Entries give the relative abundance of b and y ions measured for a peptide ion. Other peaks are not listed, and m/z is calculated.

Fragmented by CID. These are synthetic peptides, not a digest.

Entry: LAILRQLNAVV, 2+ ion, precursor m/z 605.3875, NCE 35
217.15 3 y2
288.19 2 y3
402.23 2 y4
461.80 6 b8^2
497.31 61 b9^2
513.33 3 y9^2
515.32 1 y5
546.85 100 b10^2
548.85 6 y10^2
567.40 3 b5
695.46 2 b6
799.48 3 y7
808.54 12 b7
912.56 2 y8
922.58 10 b8
993.62 18 b9
1092.69 1 b10

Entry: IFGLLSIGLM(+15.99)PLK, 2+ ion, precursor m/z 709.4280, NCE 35
260.20 1 y2
261.16 7 b2
318.18 19 b3
357.25 33 y3
431.27 26 b4
494.30 2 y9^2
504.29 22 y4
544.35 34 b5
550.84 4 y10^2
579.35 6 y11^2
617.37 58 y5
631.38 11 b6
652.89 18 y12^2
674.39 100 y6
744.47 15 b7
787.47 35 y7
801.49 9 b8
874.51 82 y8
914.57 9 b9
987.59 59 y9
1061.61 20 b10
1100.67 5 y10
1157.70 27 y11
1158.66 12 b11
1271.74 16 b12

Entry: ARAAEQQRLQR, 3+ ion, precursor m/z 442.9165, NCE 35
175.12 10 y1
208.63 1 y3^2
228.15 6 b2
250.13 3 b5^2
286.68 3 y4^2
299.18 3 b3
303.18 10 y2
314.16 6 b6^2
350.71 4 y5^2
370.22 18 b4
378.19 5 b7^2
414.74 59 y6^2
416.26 20 y3
456.24 16 b8^2
479.26 8 y7^2
499.26 51 b5
512.79 8 b9^2
514.78 18 y8^2
550.30 100 y9^2
576.82 63 b10^2
627.32 8 b6
628.35 2 y10^2
755.38 2 b7

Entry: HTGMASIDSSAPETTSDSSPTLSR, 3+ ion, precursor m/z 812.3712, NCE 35
262.15 7 y2
375.24 2 y3
407.18 1 b8^2
427.18 1 b4
450.70 1 b9^2
476.28 9 y4
494.21 1 b10^2
498.21 5 b5
525.76 3 y10^2
529.73 5 b11^2
573.34 72 y5
576.28 5 y11^2
578.26 1 b12^2
585.24 3 b6
642.78 3 b13^2
660.37 38 y6
689.33 100 y13^2
693.30 14 b14^2
698.33 6 b7
724.85 7 y14^2
743.83 24 b15^2
747.40 30 y7
768.36 3 y15^2
787.34 18 b16^2
844.86 11 b17^2
862.43 30 y8
869.39 3 y17^2
888.37 39 b18^2
900.39 5 b9
931.89 25 b19^2
949.46 38 y9
969.45 7 y19^2
980.42 2 b20^2
987.42 8 b10
1030.94 11 b21^2
1050.51 15 y10
1058.46 73 b11
1070.49 2 y21^2
1087.48 31 b22^2
1099.00 2 y22^2
1131.00 8 b23^2
1151.55 6 y11
1280.60 1 y12
1284.55 5 b13
1377.65 20 y13
1385.60 2 b14

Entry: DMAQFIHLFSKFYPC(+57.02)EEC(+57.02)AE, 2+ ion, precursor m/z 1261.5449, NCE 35
593.24 5 b5
706.32 4 b6
797.24 2 y6
843.38 13 b7
894.30 100 y7
908.89 2 y14^2
943.44 1 b15^2
956.47 24 b8
965.43 1 y15^2
1007.96 5 b16^2
1057.36 32 y8
1072.48 10 b17^2
1103.53 27 b9
1138.51 8 y18^2
1152.50 9 b18^2
1188.02 19 b19^2
1190.57 10 b10
1204.43 20 y9
1318.66 14 b11
1332.52 8 y10
1419.56 18 y11
1465.73 6 b12
1566.62 18 y12
1628.79 99 b13
1679.71 10 y13
1725.85 2 b14
1816.77 16 y14
1885.88 1 b15
1929.85 3 y15

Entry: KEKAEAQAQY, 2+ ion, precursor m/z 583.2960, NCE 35
182.08 6 y1
258.14 10 b2
310.14 10 y2
381.18 13 y3
386.24 6 b3
428.73 16 b8^2
457.28 10 b4
492.76 100 b9^2
509.24 10 y4
519.25 26 y9^2
657.36 16 b6
780.35 10 y7
785.42 45 b7
856.45 35 b8
908.45 10 y8
984.51 6 b9
1037.49 13 y9

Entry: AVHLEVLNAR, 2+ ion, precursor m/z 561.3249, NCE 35
175.12 3 y1
246.16 2 y2
308.17 19 b3
360.20 6 y3
421.26 10 b4
473.28 10 y4
474.27 2 b9^2
476.27 100 y8^2
525.81 4 y9^2
550.30 14 b5
572.35 12 y5
649.37 7 b6
701.39 30 y6
762.45 5 b7
814.48 25 y7
876.49 1 b8
947.53 2 b9
951.54 3 y8

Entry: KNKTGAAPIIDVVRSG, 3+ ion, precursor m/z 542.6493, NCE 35
243.15 2 b2
300.68 4 b6^2
316.67 5 y6^2
319.17 8 y3
336.20 5 b7^2
371.24 11 b3
373.21 10 y7^2
384.72 18 b8^2
418.24 35 y4
429.76 4 y8^2
441.26 84 b9^2
472.29 6 b4
478.28 81 y9^2
497.81 90 b10^2
513.80 16 y10^2
517.31 57 y5
529.31 8 b5
555.32 29 b11^2
577.83 2 y12^2
600.35 10 b6
604.85 34 b12^2
628.35 8 y13^2
632.34 100 y6
654.39 14 b13^2
671.38 41 b7
692.40 4 y14^2
732.44 9 b14^2
745.42 70 y7
749.42 42 y15^2
768.44 4 b8
775.95 4 b15^2
858.50 16 y8
881.52 17 b9
955.56 7 y9

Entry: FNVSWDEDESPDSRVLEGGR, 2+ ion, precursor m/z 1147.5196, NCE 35
418.20 1 y4
448.22 1 b4
531.29 5 y5
586.80 10 y11^2
630.36 8 y6
634.30 2 b5
651.33 29 y12^2
708.84 7 y13^2
749.33 4 b6
773.36 52 y14^2
786.46 3 y7
830.87 10 y15^2
832.84 3 b14^2
873.49 100 y8
878.37 3 b7
923.91 5 y16^2
967.43 5 y17^2
988.52 2 y9
993.39 10 b8
1016.96 7 y18^2
1060.46 1 b19^2
1085.57 5 y10
1122.44 6 b9
1172.60 14 y11
1209.47 7 b10
1301.64 27 y12
1416.67 4 y13
1421.55 16 b12
1545.71 6 y14
1664.68 3 b14
1763.75 2 b15
1876.83 2 b16

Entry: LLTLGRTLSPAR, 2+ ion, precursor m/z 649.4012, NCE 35
227.18 23 b2
246.16 6 y2
322.69 4 y6^2
327.72 8 b6^2
328.22 25 b3
343.21 27 y3
378.24 2 b7^2
400.74 6 y7^2
429.25 8 y8^2
430.24 38 y4
434.78 6 b8^2
441.31 4 b4
478.30 4 b9^2
485.79 13 y9^2
498.33 4 b5
526.83 4 b10^2
536.32 46 y10^2
543.32 38 y5
562.35 8 b11^2
592.86 37 y11^2
644.37 58 y6
654.43 13 b6
755.48 12 b7
857.50 6 y8
868.56 38 b8
955.59 77 b9
970.58 4 y9
1052.65 4 b10
1071.63 4 y10
1123.68 100 b11

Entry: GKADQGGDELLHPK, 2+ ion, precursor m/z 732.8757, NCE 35
244.17 27 y2
257.16 3 b3
372.19 21 b4
381.22 14 y3
426.23 2 y7^2
429.68 1 b9^2
454.75 1 y8^2
483.26 5 y9^2
486.23 2 b10^2
494.31 7 y4
500.25 5 b5
547.29 6 y10^2
557.27 3 b6
604.80 5 y11^2
607.39 10 y5
611.30 20 b12^2
614.29 3 b7
640.32 27 y12^2
659.82 5 b13^2
704.36 6 y13^2
736.44 2 y6
851.46 8 y7
858.36 8 b9
908.48 11 y8
965.51 44 y9
971.44 7 b10
1084.53 32 b11
1093.56 19 y10
1208.59 16 y11
1221.59 100 b12
1279.63 14 y12

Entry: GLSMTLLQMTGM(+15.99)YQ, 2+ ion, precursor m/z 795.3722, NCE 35
258.14 1 b3
310.14 14 y2
389.19 2 b4
457.18 4 y3
490.23 5 b5
514.20 16 y4
603.32 26 b6
615.24 34 y5
716.40 59 b7
746.28 64 y6
844.46 33 b8
874.34 100 y7
975.50 24 b9
987.43 67 y8
1076.55 24 b10
1100.51 15 y9
1133.57 2 b11
1201.56 12 y10
1280.60 12 b12
1332.60 2 y11
1443.67 13 b13

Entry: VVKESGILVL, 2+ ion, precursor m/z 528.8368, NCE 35
199.14 9 b2
231.17 11 y2
327.24 9 b3
344.25 11 y3
413.76 28 b8^2
456.28 3 b4
457.34 1 y4
463.29 100 b9^2
514.36 2 y5
543.31 4 b5
600.34 3 b6
601.39 2 y6
713.42 32 b7
730.43 5 y7
826.50 56 b8
858.53 37 y8
925.57 16 b9

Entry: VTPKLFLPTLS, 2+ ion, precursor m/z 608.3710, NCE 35
201.12 5 b2
219.13 2 y2
417.23 36 y4
426.27 2 b4
448.78 3 b8^2
459.79 1 y8^2
499.31 10 b9^2
508.31 100 y9^2
530.32 18 y5
539.36 10 b5
555.85 64 b10^2
558.84 9 y10^2
677.39 2 y6
686.42 17 b6
790.47 3 y7
799.51 42 b7
896.56 2 b8
997.61 9 b9
1015.62 21 y9